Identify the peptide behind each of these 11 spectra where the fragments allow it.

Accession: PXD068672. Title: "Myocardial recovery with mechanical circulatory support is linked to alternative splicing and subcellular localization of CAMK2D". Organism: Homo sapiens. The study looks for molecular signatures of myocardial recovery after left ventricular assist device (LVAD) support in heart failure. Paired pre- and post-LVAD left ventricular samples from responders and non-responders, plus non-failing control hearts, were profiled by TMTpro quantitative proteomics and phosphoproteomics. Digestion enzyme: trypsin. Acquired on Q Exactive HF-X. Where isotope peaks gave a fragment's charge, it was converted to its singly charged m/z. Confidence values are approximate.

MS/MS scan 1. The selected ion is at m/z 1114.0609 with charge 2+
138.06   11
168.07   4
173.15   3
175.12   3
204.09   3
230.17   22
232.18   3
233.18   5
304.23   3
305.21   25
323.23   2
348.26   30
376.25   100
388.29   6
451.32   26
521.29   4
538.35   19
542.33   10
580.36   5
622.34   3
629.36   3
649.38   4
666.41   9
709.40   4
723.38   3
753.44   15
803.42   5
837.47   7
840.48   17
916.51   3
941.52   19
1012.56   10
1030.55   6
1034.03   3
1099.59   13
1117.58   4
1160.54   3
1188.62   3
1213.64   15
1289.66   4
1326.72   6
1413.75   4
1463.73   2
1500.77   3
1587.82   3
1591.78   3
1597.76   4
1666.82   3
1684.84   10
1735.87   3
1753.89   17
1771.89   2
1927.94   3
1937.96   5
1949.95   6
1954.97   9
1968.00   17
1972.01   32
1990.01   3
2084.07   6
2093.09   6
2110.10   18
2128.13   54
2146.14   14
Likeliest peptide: (tmtpro)-APS(ph)SSSLNSATSSQSK(tmtpro)
Confidence: strong
Also possible: n/a
Peaks accounted for:
ion	m/z
tag ion	305.21
a1	348.26
b1	376.25
y1	451.32
y2	538.35
b3-H3PO4	542.33
b4-H3PO4	629.36
y3-NH3	649.38
y3	666.41
y4	753.44
b6-H3PO4	803.42
y5	840.48
b7-H3PO4	916.51
y6	941.52
y7	1012.56
b8-H3PO4	1030.55
y8	1099.59
b9-H3PO4	1117.58
b10-H3PO4	1188.62
y9	1213.64
b11-H3PO4	1289.66
y10	1326.72
y11	1413.75
b13-H3PO4	1463.73
y12	1500.77
y13	1587.82
b14-H3PO4	1591.78
y15-H3PO4	1753.89

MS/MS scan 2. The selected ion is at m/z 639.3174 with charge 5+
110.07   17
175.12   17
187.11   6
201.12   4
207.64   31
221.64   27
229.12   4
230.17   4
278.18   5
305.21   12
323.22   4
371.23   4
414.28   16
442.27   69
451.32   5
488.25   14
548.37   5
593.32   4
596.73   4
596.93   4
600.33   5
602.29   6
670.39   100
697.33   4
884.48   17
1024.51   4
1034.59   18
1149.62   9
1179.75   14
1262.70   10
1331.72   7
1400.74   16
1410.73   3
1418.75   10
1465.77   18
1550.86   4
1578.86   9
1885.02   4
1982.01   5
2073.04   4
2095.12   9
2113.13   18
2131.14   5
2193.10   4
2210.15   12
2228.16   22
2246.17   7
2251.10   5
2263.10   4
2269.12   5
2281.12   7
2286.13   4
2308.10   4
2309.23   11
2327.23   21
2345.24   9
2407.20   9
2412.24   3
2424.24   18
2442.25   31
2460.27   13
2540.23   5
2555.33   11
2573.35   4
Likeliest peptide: (tmtpro)-HLDVDLDRQS(ph)LSS(ph)IDK(tmtpro)NPSER
Confidence: moderate
Also possible: (tmtpro)-HLDVDLDRQS(ph)LS(ph)SIDK(tmtpro)NPSER, very weak
Peaks accounted for under the best match:
ion	m/z
immonium H	110.07
y1	175.12
int. LS	201.12
b1 2+	221.64
int. LD	229.12
b2 2+	278.18
tag ion	305.21
a1	414.28
b1	442.27
y4	488.25
y5	602.29
b3	670.39
b5	884.48
y6	1034.59
y7	1149.62
y8	1262.70
y9-H3PO4	1331.72
y10-H3PO4	1418.75
b10-H3PO4	1465.77
b11-H3PO4	1578.86
y19-H3PO4	2540.23

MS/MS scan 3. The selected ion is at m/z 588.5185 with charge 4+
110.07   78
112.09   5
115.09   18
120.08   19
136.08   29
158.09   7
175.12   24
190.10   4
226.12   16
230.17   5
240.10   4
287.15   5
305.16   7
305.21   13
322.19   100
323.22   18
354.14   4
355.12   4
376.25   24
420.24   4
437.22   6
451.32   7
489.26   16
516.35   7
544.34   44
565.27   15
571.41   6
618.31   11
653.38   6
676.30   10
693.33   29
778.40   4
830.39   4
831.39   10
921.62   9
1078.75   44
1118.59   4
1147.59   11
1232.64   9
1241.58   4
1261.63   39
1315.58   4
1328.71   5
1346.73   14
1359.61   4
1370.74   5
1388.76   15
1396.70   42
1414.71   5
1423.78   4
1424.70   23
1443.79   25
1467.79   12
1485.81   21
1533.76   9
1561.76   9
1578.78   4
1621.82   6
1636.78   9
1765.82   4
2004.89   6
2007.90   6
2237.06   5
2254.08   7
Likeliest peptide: (tmtpro)-S(ph)DEFRPQNYHQQDFR
Confidence: strong
Also possible: n/a
Peaks accounted for:
ion	m/z
immonium H	110.07
immonium R-NH3	112.09
immonium F	120.08
immonium Y	136.08
y1-NH3	158.09
y1	175.12
y2-NH3	305.16
tag ion	305.21
y2	322.19
y3	437.22
b2-H3PO4	489.26
y4	565.27
b3-H3PO4	618.31
y5-NH3	676.30
y5	693.33
y6	830.39
y10-NH3	1315.58

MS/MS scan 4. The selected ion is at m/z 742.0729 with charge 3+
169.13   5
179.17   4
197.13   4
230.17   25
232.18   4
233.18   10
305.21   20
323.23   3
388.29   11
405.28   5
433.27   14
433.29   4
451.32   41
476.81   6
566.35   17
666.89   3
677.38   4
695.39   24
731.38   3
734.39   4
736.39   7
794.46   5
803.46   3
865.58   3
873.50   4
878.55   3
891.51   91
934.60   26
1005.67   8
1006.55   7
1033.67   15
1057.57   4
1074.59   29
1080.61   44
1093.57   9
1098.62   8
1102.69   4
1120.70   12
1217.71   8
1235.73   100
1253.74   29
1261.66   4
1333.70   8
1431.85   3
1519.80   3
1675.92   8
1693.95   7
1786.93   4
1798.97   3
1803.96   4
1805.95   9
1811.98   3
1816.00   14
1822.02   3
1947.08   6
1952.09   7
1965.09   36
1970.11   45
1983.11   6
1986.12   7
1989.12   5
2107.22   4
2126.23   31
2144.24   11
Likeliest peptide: (tmtpro)-QK(tmtpro)S(ph)VSDPVEDK(tmtpro)
Confidence: strong
Also possible: (tmtpro)-QK(tmtpro)SVS(ph)DPVEDK(tmtpro), very weak
Peaks accounted for under the best match:
ion	m/z
int. PV-CO	169.13
int. PV	197.13
tag ion	305.21
a1	405.28
b1	433.27
b2 2+	433.29
y1	451.32
y2	566.35
b7-H3PO4 2+	666.89
y3-H2O	677.38
y3	695.39
p-NH3 3+	736.39
y4	794.46
b2	865.58
y5-H2O	873.50
y5	891.51
b3-H3PO4	934.60
b4-H3PO4	1033.67
y7	1093.57
b5-H3PO4	1120.70
b6-H3PO4	1235.73
y9-H3PO4	1261.66
b6	1333.70
b8-H3PO4	1431.85
b10-H3PO4	1675.92

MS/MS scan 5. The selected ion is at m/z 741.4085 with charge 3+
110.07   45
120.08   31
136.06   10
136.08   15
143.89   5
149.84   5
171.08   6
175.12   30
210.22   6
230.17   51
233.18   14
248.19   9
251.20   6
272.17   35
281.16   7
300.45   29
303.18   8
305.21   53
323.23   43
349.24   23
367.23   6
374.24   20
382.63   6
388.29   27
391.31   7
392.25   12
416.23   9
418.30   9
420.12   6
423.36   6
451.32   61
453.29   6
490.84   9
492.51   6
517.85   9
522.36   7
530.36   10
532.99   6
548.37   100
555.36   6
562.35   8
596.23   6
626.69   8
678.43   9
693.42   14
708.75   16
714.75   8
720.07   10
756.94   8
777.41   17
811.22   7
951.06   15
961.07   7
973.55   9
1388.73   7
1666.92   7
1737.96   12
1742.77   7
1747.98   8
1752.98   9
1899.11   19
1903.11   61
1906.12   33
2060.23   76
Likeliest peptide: (tmtpro)-SM(ox)FT(ph)FVEK(tmtpro)PK(tmtpro)
Confidence: moderate
Also possible: (tmtpro)-S(ph)M(ox)FTFVEK(tmtpro)PK(tmtpro), very weak
Peaks accounted for under the best match:
ion	m/z
immonium F	120.08
tag ion	305.21
b1	392.25
y1	451.32
y3 2+	490.84
y2-H2O	530.36
y2	548.37
y4 2+	555.36
y6 2+	678.43
p-H3PO4 3+	708.75
p-CH4SO 3+	720.07
y8-NH3	1666.92

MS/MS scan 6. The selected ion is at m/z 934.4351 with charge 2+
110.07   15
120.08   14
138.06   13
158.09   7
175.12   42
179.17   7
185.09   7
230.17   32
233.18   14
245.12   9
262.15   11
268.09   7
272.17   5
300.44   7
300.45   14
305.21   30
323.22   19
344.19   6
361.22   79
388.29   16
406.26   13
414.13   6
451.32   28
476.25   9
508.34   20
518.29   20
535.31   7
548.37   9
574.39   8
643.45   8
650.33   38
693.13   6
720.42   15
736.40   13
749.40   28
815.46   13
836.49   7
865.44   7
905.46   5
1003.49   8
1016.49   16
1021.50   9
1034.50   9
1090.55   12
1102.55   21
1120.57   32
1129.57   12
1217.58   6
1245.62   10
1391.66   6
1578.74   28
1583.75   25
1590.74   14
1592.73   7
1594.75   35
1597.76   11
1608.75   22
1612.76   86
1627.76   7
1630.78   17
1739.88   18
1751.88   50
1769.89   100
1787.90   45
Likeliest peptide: (tmtpro)-TEDVSS(ph)EIFDVSR
Confidence: weak
Also possible: (tmtpro)-TEDVS(ph)SEIFDVSR, very weak
Peaks accounted for under the best match:
ion	m/z
immonium F	120.08
y1-NH3	158.09
y1	175.12
y2-NH3	245.12
y2	262.15
tag ion	305.21
y3-NH3	344.19
y3	361.22
b1	406.26
y4	476.25
b2	535.31
b3	650.33
y6	736.40
b4	749.40
y7	865.44
b6-H3PO4	905.46
y9-H3PO4	1021.50
b7-H3PO4	1034.50
y10-H3PO4	1120.57

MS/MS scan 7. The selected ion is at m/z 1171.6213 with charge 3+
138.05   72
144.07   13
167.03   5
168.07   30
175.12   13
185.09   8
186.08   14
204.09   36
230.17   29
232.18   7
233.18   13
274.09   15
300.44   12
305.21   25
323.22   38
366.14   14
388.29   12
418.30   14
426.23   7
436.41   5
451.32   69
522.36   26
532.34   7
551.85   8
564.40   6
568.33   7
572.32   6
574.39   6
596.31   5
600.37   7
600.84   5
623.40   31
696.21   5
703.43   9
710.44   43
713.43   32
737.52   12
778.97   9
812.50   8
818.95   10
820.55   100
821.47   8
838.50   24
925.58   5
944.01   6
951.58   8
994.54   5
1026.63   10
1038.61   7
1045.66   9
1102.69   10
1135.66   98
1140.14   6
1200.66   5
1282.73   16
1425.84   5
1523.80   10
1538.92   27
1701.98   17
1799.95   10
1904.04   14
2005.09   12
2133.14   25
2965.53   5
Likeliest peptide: (tmtpro)-K(tmtpro)T(ph)PQGPPEIYSDTQFPSLQSTAK(tmtpro)
Confidence: very strong
Also possible: n/a
Peaks accounted for:
ion	m/z
int. PS	185.09
tag ion	305.21
int. PSLQ	426.23
y1	451.32
y2	522.36
b5-H3PO4 2+	551.85
y8 2+	568.33
b4 2+	572.32
b6-H3PO4 2+	600.37
b5 2+	600.84
y3	623.40
y4	710.44
b8-H3PO4 2+	713.43
b1	737.52
b9 2+	818.95
b2-H3PO4	820.55
y5-NH3	821.47
y5	838.50
y6	951.58
y7	1038.61
b4-H3PO4	1045.66
b5-H3PO4	1102.69
y8	1135.66
b5	1200.66
y9	1282.73
b8-H3PO4	1425.84
b8	1523.80
b9-H3PO4	1538.92
b10-H3PO4	1701.98
b10	1799.95
b12-H3PO4	1904.04
b13-H3PO4	2005.09
b14-H3PO4	2133.14

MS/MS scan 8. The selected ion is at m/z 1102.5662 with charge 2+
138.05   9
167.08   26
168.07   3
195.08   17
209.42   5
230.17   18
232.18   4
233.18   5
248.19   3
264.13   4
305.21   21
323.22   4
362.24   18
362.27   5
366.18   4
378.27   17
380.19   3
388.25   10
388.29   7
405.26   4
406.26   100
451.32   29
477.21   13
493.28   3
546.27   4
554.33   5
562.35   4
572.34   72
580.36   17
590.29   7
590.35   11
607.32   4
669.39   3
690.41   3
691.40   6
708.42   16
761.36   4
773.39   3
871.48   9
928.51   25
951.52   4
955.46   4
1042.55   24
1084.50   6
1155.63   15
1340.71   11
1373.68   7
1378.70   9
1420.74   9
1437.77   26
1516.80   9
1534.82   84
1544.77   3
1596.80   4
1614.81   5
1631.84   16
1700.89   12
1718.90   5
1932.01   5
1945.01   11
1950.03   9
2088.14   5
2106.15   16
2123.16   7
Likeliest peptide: (tmtpro)-TPS(ph)PPGQLNGYQEK(tmtpro)
Confidence: very strong
Also possible: n/a
Peaks accounted for:
ion	m/z
tag ion	305.21
a1	378.27
int. PPGQ	380.19
b1	406.26
y1	451.32
int. PPGQL	493.28
y2-H2O	562.35
b3-H3PO4	572.34
y2	580.36
int. PPGQLN	607.32
b4-H3PO4	669.39
y3-H2O	690.41
y3-NH3	691.40
y3	708.42
y4	871.48
y5	928.51
b7-H3PO4	951.52
y6	1042.55
y7	1155.63
y9	1340.71
y10-NH3	1420.74
y10	1437.77
y11-H2O	1516.80
y11	1534.82
y13-H3PO4	1700.89

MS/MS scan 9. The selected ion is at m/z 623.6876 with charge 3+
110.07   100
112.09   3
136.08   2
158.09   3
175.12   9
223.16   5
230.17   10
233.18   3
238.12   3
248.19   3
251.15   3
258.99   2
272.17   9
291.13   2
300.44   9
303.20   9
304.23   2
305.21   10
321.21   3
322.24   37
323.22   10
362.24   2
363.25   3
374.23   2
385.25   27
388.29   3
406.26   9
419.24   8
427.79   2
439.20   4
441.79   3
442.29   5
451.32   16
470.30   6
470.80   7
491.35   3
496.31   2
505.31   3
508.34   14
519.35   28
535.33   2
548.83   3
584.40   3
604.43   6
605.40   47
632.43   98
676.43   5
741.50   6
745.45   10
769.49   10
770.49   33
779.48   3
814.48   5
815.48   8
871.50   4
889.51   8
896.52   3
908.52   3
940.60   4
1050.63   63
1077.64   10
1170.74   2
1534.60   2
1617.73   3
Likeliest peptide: (tmtpro)-TLLHLGSS(ph)APGK(tmtpro)
Confidence: moderate
Also possible: (tmtpro)-TLLHLGS(ph)SAPGK(tmtpro), very weak
Peaks accounted for under the best match:
ion	m/z
immonium H	110.07
int. LH-CO	223.16
int. LH	251.15
y3 2+	303.20
tag ion	305.21
b4 2+	385.25
b1	406.26
b5 2+	441.79
y1	451.32
b6 2+	470.30
b6 2+ isotope	470.80
a2	491.35
y2	508.34
b2	519.35
a3	604.43
y3	605.40
b3	632.43
y4	676.43
a4	741.50
y5-H3PO4	745.45
b4	769.49
y7-H3PO4	889.51

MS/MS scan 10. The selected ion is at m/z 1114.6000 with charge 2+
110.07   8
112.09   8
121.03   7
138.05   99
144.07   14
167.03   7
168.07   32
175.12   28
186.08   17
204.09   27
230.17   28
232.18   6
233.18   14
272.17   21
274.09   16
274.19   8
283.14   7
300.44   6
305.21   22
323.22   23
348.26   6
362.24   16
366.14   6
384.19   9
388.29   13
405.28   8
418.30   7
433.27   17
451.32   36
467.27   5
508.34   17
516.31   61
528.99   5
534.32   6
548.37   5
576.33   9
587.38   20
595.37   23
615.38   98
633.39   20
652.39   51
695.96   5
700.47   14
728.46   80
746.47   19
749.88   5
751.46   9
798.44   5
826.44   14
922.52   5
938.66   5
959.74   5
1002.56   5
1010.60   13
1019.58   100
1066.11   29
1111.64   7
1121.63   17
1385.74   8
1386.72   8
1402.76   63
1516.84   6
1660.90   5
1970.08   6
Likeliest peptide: (tmtpro)-GAT(ph)VLPANTPGNVGSGK(tmtpro)
Confidence: very strong
Also possible: n/a
Peaks accounted for:
ion	m/z
int. PAN	283.14
tag ion	305.21
b1	362.24
int. PANT	384.19
a2	405.28
b2	433.27
y1	451.32
y2	508.34
b3-H3PO4	516.31
y3	595.37
b4-H3PO4	615.38
y4	652.39
b5-H3PO4	728.46
y5	751.46
a5	798.44
b5	826.44
y7	922.52
y8-NH3	1002.56
b8-H3PO4	1010.60
y8	1019.58
b9-H3PO4	1111.64
y12-NH3	1385.74
y12	1402.76

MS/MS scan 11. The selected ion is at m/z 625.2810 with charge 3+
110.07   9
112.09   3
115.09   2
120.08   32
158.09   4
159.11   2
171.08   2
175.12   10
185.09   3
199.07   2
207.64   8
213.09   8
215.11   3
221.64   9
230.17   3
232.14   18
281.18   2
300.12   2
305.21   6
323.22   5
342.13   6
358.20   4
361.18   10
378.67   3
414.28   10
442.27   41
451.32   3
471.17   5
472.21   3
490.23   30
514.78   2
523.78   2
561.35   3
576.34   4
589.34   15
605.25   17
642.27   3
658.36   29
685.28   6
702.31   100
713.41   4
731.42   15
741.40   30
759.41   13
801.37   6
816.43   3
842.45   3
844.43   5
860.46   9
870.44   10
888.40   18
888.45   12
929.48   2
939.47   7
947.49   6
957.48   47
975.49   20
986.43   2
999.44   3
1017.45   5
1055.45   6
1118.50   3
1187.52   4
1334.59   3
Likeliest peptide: (tmtpro)-HFS(ph)TESVPDEEGR
Confidence: very strong
Also possible: n/a
Peaks accounted for:
ion	m/z
immonium H	110.07
immonium R-NH3	112.09
immonium F	120.08
y1-NH3	158.09
y1	175.12
int. PD-CO	185.09
int. PD	213.09
y2-NH3	215.11
b1 2+	221.64
y2	232.14
tag ion	305.21
int. PDE	342.13
y3	361.18
b3 2+	378.67
a1	414.28
b1	442.27
int. PDEE	471.17
y4-H2O	472.21
y4	490.23
a2	561.35
b2	589.34
y5	605.25
b3-H3PO4	658.36
y6-NH3	685.28
y6	702.31
b4-H3PO4	759.41
y7	801.37
y8	888.40
b5-H3PO4	888.45
b6-H3PO4	975.49
b5	986.43
y9-H2O	999.44
y9	1017.45
b6-H2O	1055.45
y10	1118.50
y11-H3PO4	1187.52
y12-H3PO4	1334.59